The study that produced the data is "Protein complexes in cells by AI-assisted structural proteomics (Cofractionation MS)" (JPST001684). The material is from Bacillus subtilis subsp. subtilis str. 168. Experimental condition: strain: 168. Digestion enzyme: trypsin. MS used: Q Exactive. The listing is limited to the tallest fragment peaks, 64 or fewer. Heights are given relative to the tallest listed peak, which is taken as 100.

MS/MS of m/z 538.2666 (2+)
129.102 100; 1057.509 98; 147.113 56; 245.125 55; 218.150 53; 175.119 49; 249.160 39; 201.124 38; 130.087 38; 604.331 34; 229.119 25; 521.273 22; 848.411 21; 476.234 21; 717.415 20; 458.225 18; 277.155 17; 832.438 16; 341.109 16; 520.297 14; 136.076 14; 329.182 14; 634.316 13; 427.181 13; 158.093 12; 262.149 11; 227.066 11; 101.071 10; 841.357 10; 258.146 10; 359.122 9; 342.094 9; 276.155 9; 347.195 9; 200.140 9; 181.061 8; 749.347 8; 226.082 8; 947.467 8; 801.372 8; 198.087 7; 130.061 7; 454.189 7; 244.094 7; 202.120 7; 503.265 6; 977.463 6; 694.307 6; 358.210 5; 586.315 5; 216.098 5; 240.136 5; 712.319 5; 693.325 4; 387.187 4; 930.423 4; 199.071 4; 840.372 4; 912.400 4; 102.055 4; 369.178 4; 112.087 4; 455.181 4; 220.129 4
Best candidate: QDDIKEEAK (0.99)
Molecular formula: C44H74N12O19; Precursor mass error: -0.6 ppm; Explained intensity: 56%; Bonds covered: 8 of 8; Precursor neutral mass: 1074.519 Da; Order not shown by the fragments: none
What each peak is: y1-H2O at 129.102, y1 at 147.113, y2 at 218.150, y2-NH3 at 201.124, y1-NH3 at 130.087, y5 at 604.331, internal-DI at 229.119, y4 at 476.234, y6 at 717.415, y4-H2O at 458.225, y7 at 832.438, b3-H2O at 341.109, y3-H2O at 329.182, b2-NH3 at 227.066, a1 at 101.071, b7-NH3 at 841.357, internal-KE at 258.146, b3 at 359.122, b3-NH3 at 342.094, y3 at 347.195, y2-H2O at 200.140, b2-H2O at 226.082, y8 at 947.467, b4-H2O at 454.189, b2 at 244.094, y5-H2O at 586.315, a2 at 216.098, internal-KE-H2O at 240.136, b6-NH3 at 712.319, internal-KEE at 387.187, b7-H2O at 840.372, b8-NH3 at 912.400, Imm-E at 102.055, internal-KEE-H2O at 369.178, b4-NH3 at 455.181